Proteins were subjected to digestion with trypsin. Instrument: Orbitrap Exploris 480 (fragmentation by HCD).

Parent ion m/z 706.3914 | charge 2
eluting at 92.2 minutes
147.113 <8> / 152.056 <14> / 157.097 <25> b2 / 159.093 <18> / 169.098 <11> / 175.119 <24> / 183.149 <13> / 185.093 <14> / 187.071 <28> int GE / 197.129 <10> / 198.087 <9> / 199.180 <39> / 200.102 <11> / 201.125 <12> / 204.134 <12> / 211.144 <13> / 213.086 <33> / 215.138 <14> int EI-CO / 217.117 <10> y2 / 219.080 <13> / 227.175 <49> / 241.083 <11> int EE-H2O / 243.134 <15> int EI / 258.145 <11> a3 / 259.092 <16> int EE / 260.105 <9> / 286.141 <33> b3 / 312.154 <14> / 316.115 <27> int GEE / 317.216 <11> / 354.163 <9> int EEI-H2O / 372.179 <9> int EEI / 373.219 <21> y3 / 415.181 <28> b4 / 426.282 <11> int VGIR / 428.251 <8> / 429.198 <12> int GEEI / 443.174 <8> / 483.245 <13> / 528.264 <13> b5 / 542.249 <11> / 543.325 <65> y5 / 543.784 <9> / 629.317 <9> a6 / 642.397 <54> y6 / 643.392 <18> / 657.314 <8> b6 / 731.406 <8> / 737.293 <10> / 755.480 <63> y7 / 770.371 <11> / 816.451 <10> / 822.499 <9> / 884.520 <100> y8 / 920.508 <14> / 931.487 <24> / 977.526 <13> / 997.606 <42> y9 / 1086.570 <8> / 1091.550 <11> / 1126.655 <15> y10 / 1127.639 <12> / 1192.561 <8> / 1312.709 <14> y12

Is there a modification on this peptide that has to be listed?
Nope.

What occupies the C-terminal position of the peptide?
Residue: threonine (T).

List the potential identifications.
VGEEIEIVGIRPT
ID confidence: 0.99

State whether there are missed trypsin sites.
Missed cleavages: none.

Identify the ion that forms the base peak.
That's y8 at m/z 884.520, in other words the last 8 residues (EIVGIRPT), charge 1+.